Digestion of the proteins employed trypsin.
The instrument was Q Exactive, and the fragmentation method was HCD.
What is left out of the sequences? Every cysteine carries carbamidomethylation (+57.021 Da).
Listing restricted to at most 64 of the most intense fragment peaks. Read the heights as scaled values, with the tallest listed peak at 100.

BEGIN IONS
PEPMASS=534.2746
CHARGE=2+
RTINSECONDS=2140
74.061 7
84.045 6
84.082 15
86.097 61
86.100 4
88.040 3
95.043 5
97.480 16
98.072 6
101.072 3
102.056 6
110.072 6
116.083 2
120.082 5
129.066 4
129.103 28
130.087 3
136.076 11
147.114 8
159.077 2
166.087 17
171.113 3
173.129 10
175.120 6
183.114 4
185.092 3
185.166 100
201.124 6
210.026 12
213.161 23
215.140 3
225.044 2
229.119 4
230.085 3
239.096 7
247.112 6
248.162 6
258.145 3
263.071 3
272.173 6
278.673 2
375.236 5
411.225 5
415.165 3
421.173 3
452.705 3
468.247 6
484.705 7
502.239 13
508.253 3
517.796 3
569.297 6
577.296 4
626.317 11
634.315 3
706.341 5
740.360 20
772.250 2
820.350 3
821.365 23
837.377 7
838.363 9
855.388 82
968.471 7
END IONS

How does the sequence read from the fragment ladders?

The precursor's neutral mass is 1066.535 Da, given m/z 534.2746 and charge 2+.

y series read C-terminus first; origin at water plus a proton (19.018):
y1 147.114: +128.096 = K
y2 248.162: +101.048 = T
y3 411.225: +163.063 = Y
y4 468.247: +57.022 = G
y5 569.297: +101.050 = T
y6 626.317: +57.020 = G
y7 740.360: +114.043 = N
y8 855.388: +115.028 = D
y9 968.471: +113.083 = L/I
Between the last y ion and the whole peptide (MH+): 99.07 = V

Sequence matched: VIDNGTGYTK (theoretical mass 1066.529 Da). Telling L from I takes more than these masses.

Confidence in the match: high, 99%
Explained peaks:
ion	m/z
y_1+	147.114
y_2+	248.162
y_3+	411.225
y_4+	468.247
y_5+	569.297
y_6+	626.317
y_7+	740.360
y_8+	855.388
y_9+	968.471
b_2+	213.161
y_1-H2O+	129.103
y_1-NH3+	130.087
y_8-H2O+	837.377
y_8-NH3+	838.363
a_2+	185.166
internal-GT	159.077
internal-ID-CO	201.124
internal-ID	229.119
imm. T	74.061
imm. K-NH3	84.082
imm. L/I	86.097
imm. D	88.040
imm. Y	136.076